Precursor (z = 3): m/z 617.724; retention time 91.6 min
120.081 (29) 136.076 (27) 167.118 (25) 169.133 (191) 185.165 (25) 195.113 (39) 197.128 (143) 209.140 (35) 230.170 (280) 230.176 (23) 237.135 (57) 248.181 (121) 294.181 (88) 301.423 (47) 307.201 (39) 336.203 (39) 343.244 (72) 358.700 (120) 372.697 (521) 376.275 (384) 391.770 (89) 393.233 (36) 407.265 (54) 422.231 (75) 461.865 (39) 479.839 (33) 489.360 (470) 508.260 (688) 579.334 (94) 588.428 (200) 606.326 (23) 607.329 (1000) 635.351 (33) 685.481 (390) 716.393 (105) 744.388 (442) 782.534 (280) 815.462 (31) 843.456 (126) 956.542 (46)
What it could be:
1) [TMT6plex]-YDVHVLLPPVIK[TMT6plex]: 99%
Mods: a TMT 6/10/11-plex tag on the N-terminus and a TMT 6/10/11-plex tag on K12; Elemental formula: C84[13C]8H149N17[15N]2O20; Calculated monoisotopic mass: 1850.1435 Da; Backbone bonds with an ion: 11 of 11; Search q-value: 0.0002; Source protein: Hemicentin-1 (Hmcn1, D3YXG0); Protein positions: 2860-2871; Measured neutral mass: 1850.150 Da; Order not fixed by the main ion series: none
What each peak is: y1 (376.275); y2 (489.360); y3 (588.428); y4 (685.481); y4++ (343.244); y5 (782.534); y5++ (391.770); b1 (393.233); b2 (508.260); b3 (607.329); b4 (744.388); b4++ (372.697); b5 (843.456); b5++ (422.231); b6 (956.542); a3 (579.334); a4 (716.393); a5 (815.462); internal PP-CO (167.118); internal PV-CO (169.133); internal PP (195.113); internal PV (197.128); internal VH-CO (209.140); internal VH (237.135); internal PPV (294.181); internal VHV (336.203); internal LPPV (407.265); immonium Y (136.076); cleaved tag (230.170)

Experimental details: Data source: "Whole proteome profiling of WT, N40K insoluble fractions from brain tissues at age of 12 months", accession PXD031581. Species of origin: Mus musculus. The sample: run type: fraction series; material: hippocampus; time: 12 months of age; extract: RIPA-insoluble fraction (8 M urea, 2% SDS); tmt mix: wild type and N40K transgenic; fraction: 28. The digest was prepared with trypsin. Acquisition details: instrument Q Exactive HF, fragmentation HCD.